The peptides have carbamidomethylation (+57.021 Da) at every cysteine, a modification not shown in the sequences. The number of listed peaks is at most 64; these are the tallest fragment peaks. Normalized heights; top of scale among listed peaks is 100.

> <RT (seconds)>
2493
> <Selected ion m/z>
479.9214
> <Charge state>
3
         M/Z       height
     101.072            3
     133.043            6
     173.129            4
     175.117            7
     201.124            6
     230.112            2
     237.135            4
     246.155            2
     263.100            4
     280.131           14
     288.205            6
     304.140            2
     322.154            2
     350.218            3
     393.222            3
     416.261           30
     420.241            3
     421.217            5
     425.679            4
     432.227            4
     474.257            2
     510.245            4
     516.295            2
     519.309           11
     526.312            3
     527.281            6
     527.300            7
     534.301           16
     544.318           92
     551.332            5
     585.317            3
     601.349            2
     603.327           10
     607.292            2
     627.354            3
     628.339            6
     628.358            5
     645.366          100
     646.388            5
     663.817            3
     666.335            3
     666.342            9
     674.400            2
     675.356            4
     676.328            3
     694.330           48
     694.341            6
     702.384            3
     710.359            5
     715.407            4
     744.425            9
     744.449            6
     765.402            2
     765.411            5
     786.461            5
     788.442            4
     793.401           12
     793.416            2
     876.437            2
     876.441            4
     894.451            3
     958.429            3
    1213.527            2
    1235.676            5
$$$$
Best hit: SPHVLCVTQQLR
Reliability: near certain, 99%
Not ruled out: nothing close
PTMs: only the fixed ones
Elemental formula: C61H104N20O18S
Theoretical neutral mass: 1436.7558 Da
Mass error: -9.3 ppm
Matched intensity: 73%
Precursor neutral mass: 1436.742 Da
Labelled peaks:
645.366	y5
544.318	y4
694.330	b6
416.261	y3
534.301	b5
793.401	b7
744.425	y6
527.300	y4-NH3
175.117	y1
288.205	y2
133.043	imm. C(cam)
201.124	int. VT
628.339	y5-NH3
421.217	b4
1235.676	y10-H2O
237.135	int. HV
510.245	int. HVLC
173.129	int. VT-CO
876.441	b8-H2O
526.312	y4-H2O
894.451	b8
666.335	a6
350.218	int. HVL
393.222	a4
676.328	b6-H2O
230.112	int. TQ
322.154	b3
516.295	b5-H2O
765.402	a7
474.257	p-NH3^3
304.140	b3-H2O

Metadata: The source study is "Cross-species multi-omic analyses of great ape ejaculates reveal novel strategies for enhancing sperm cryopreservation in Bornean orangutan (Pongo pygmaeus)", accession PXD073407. Species in the dataset: Pan troglodytes and Pongo pygmaeus. Sample details: material: sperm cells. Peptides were produced with trypsin as the protease. The instrument used was Orbitrap Fusion.